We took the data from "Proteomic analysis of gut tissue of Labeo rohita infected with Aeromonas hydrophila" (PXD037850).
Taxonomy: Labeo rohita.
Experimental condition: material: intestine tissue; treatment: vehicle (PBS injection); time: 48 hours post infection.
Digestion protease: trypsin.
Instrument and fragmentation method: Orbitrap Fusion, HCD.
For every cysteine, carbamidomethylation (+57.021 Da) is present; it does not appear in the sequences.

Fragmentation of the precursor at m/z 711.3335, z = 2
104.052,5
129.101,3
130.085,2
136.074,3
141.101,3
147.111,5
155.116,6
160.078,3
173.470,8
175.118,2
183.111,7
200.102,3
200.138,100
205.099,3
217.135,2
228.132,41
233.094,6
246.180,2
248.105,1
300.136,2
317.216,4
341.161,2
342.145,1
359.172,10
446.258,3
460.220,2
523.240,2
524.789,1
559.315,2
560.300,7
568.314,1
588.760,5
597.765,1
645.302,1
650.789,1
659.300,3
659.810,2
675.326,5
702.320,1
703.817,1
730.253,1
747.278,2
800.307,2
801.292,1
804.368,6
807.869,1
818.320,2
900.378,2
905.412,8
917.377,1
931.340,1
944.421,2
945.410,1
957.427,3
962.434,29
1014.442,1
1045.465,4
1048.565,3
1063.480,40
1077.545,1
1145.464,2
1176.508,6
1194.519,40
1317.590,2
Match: NIMTGTEDNEAVK [0.99]
Mods: none; Monoisotopic mass: 1420.6504 Da; Precursor error: +1.4 ppm; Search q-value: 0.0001
Peaks accounted for: y1 147.111, y2 246.180, y3 317.216, y4 446.258, y5 560.300, y6 675.326, y7 804.368, y8 905.412, y9 962.434, y10 1063.480, y11 1194.519, y11^2 597.765, b2 228.132, b3 359.172, b4 460.220, y1-H2O 129.101, y1-NH3 130.085, y9-H2O 944.421, y9-NH3 945.410, y10-H2O 1045.465, y10-H2O^2 523.240, y11-H2O 1176.508, y11-H2O^2 588.760, y12-H2O^2 645.302, b3-H2O 341.161, b3-NH3 342.145, a2 200.138, parent-H2O^2 702.320, MT-CO internal 205.099, MT internal 233.094, imm M 104.052